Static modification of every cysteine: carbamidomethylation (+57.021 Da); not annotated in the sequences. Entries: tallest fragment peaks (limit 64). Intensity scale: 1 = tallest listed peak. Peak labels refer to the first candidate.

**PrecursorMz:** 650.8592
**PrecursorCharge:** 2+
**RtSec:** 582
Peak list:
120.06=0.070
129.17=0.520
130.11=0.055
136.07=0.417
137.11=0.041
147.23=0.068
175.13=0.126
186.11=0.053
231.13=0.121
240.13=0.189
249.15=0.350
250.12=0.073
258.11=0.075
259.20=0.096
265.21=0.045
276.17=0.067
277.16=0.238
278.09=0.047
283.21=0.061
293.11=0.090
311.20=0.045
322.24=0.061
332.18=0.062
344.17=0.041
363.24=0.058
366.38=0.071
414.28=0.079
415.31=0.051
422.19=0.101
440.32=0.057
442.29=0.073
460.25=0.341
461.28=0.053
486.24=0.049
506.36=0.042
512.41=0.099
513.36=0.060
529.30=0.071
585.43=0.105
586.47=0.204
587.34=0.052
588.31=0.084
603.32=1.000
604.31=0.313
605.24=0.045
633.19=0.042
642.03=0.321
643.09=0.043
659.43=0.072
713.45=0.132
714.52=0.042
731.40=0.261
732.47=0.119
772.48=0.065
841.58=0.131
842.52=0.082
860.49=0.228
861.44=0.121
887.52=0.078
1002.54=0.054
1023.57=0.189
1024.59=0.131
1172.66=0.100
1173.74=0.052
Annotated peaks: 129.17 y1-H2O, 147.23 y1, 186.11 b2, 258.11 y2-H2O, 259.20 y2-NH3, 276.17 y2, 363.24 y3, 414.28 b4, 442.29 y4-H2O, 460.25 y4, 461.28 y4 isotope, 512.41 b5-NH3, 529.30 b5, 588.31 y5, 642.03 parent-H2O++, 659.43 y6, 713.45 b7, 714.52 b7 isotope, 772.48 y7, 841.58 b8, 842.52 b8 isotope, 887.52 y8, 1002.54 y9, 1172.66 y11, 1173.74 y11 isotope
Sequence: KGLDDLAKPSEK
Estimated confidence: 99%
Other contenders: none
Modified residues: none | Chemical formula: C56H97N15O20 | Calculated monoisotopic mass: 1299.7034 Da | Precursor error: +0.3 ppm | Bond coverage: 11 of 11 | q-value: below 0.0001 | Measured neutral mass: 1299.704 Da | Residues whose order the peaks leave open: none

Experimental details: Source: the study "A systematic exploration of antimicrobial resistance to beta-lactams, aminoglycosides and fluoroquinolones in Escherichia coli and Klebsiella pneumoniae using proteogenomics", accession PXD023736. Origin (species): Escherichia coli. Clinical Escherichia coli and Klebsiella pneumoniae isolates were profiled by whole genome sequencing, broth microdilution susceptibility testing and shotgun proteomics to see which antimicrobial resistance proteins can be detected by LC-MS/MS and explain resistance to beta-lactams, aminoglycosides and fluoroquinolones. Protein abundances, including porins, were compared between resistant and susceptible isolates. Sample details: material: cell pellet; medium: Mueller-Hinton II broth; time: overnight culture. Enzymatic digestion was performed using trypsin. For these measurements the instrument was Orbitrap Fusion Lumos and fragmentation was done by HCD. Fragment tolerance: 0.5 m/z.